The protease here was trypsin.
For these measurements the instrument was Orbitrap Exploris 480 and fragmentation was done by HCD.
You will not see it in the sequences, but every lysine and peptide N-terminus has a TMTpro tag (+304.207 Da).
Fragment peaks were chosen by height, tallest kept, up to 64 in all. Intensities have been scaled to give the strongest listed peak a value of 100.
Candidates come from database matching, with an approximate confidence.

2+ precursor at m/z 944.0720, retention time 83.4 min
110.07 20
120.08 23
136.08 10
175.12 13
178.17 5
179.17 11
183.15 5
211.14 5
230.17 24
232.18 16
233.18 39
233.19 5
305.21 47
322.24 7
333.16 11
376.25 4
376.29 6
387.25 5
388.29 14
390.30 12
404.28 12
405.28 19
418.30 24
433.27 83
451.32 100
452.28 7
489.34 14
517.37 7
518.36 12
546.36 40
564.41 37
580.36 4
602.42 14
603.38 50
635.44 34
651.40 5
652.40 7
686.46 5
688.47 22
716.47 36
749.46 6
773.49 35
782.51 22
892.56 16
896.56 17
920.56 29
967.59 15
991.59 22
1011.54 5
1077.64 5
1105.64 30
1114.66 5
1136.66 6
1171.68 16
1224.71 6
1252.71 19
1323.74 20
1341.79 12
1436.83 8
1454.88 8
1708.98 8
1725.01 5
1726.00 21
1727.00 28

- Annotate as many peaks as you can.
  120.08 imm(F), 305.21 tag ion, 333.16 FAN internal, 405.28 a(1), 433.27 b(1), 451.32 y(1), 518.36 a(2), 546.36 b(2), 564.41 y(2), 603.38 b(3), 635.44 y(3), 688.47 a(4), 716.47 b(4), 773.49 b(5), 782.51 y(4), 892.56 a(6), 896.56 y(5), 920.56 b(6), 967.59 y(6), 991.59 b(7), 1077.64 a(8), 1105.64 b(8), 1114.66 y(7), 1171.68 y(8), 1224.71 a(9), 1252.71 b(9), 1323.74 b(10), 1341.79 y(10), 1436.83 b(11), 1454.88 y(11)

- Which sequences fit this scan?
  QLGLGFANFALK 0.99

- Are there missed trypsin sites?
  No missed cleavages.

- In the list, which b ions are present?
  b1, b2, b3, b4, b5, b6, b7, b8, b9, b10 and b11.

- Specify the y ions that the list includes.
  y1, y2, y3, y4, y5, y6, y7, y8, y10 and y11.